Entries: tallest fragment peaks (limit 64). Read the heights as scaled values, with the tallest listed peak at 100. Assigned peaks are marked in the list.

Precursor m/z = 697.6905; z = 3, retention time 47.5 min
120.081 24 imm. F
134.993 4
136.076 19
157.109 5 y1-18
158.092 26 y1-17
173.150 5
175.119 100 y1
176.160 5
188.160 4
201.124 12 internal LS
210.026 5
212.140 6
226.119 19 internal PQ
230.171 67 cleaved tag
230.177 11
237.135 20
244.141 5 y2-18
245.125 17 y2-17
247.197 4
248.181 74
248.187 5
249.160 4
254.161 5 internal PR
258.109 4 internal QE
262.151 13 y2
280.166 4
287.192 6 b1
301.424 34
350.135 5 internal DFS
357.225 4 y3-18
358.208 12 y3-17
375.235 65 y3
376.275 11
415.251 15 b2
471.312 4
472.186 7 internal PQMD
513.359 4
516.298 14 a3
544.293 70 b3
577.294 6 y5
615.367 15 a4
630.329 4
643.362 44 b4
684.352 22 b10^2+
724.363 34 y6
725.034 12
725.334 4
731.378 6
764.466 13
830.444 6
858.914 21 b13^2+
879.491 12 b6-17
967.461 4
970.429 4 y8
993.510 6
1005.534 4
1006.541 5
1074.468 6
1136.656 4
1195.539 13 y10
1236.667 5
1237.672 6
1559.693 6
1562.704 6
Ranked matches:
1. (+229.16)-GQEVPRPQMDFSDLSR, 99%
Mods: a TMT 6/10/11-plex tag on the N-terminus | Formula: C86[13C]4H144N25[15N]O29S | Theoretical neutral mass: 2090.0418 Da | Source protein: P2X purinoceptor 7 (P2rx7, Q9Z1M0) | Residues: 426-441 | Organism: Mus musculus

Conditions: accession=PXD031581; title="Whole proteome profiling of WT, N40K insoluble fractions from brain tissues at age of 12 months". organism=Mus musculus. Sample conditions: run type: fraction series; material: hippocampus; time: 12 months of age; extract: RIPA-insoluble fraction (8 M urea, 2% SDS); tmt mix: wild type and N40K transgenic; fraction: 36. The digest was prepared with trypsin. Mass spectrometer Q Exactive HF, fragmentation HCD.